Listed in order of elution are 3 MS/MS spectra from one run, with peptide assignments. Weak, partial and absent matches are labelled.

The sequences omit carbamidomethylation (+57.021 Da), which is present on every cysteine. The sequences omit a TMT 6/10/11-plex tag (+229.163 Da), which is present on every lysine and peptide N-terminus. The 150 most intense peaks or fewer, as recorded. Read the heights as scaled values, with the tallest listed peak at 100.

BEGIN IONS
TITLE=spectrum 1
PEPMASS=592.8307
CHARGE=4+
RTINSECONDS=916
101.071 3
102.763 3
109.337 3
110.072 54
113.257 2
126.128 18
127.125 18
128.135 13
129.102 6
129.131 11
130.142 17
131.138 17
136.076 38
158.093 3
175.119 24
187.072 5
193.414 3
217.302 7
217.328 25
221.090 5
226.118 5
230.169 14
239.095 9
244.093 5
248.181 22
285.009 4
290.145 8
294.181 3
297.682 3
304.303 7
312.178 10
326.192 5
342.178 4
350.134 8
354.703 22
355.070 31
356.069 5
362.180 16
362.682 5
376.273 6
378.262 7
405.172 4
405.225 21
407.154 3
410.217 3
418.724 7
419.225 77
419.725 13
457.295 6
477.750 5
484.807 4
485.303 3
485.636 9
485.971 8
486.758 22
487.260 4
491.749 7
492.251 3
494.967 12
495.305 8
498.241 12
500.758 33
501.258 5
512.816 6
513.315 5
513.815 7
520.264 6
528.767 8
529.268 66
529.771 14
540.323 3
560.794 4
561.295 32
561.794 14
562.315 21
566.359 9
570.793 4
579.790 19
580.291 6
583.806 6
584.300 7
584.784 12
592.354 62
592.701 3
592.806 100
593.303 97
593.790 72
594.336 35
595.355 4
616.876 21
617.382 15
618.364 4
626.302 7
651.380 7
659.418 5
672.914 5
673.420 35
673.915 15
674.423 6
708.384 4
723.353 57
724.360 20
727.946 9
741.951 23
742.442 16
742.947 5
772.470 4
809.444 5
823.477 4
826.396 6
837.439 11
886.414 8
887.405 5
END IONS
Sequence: no reliable match

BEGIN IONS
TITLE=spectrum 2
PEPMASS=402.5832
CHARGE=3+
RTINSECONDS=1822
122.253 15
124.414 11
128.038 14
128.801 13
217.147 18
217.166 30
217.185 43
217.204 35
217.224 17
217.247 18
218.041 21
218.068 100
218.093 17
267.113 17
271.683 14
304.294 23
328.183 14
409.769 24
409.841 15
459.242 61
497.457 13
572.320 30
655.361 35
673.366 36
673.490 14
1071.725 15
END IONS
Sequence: no confident match

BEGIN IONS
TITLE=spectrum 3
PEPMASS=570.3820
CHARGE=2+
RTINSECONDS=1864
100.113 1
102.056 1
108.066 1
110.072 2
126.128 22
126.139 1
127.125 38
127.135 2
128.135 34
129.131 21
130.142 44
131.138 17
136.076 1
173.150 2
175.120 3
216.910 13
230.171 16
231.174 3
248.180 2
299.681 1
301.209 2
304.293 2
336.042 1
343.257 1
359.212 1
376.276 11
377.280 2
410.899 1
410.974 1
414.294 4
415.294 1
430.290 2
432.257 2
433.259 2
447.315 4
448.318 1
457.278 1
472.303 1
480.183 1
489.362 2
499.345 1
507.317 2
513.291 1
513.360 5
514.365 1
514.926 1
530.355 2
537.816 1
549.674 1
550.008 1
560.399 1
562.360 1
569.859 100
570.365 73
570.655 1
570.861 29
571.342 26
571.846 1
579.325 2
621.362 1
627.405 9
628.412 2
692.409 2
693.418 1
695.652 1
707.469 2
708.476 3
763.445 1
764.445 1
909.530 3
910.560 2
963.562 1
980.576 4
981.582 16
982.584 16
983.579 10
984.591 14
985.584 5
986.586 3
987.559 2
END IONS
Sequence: ALVPPGK
ID confidence: 0.80
Also possible: none in contention
Peak labels: 126.128 [reporter ion], 127.125 [reporter ion], 127.135 [reporter ion], 128.135 [reporter ion], 129.131 [reporter ion], 130.142 [reporter ion], 131.138 [reporter ion], 230.171 [cleaved tag], 231.174 [cleaved tag iso1], 301.209 [b1], 376.276 [y1], 377.280 [y1 iso1], 414.294 [b2], 415.294 [b2 iso1], 513.360 [b3], 514.365 [b3 iso1], 530.355 [y3], 627.405 [y4], 628.412 [y4 iso1], 707.469 [b5]

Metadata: The specimen is from Rattus norvegicus. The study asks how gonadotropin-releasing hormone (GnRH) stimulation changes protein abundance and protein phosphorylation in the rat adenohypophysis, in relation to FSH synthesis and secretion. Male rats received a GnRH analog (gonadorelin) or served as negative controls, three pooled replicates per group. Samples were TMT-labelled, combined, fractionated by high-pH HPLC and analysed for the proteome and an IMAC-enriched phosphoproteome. Digestion of the proteins employed trypsin. The instrument in this experiment was Q Exactive HF; ions were fragmented by HCD.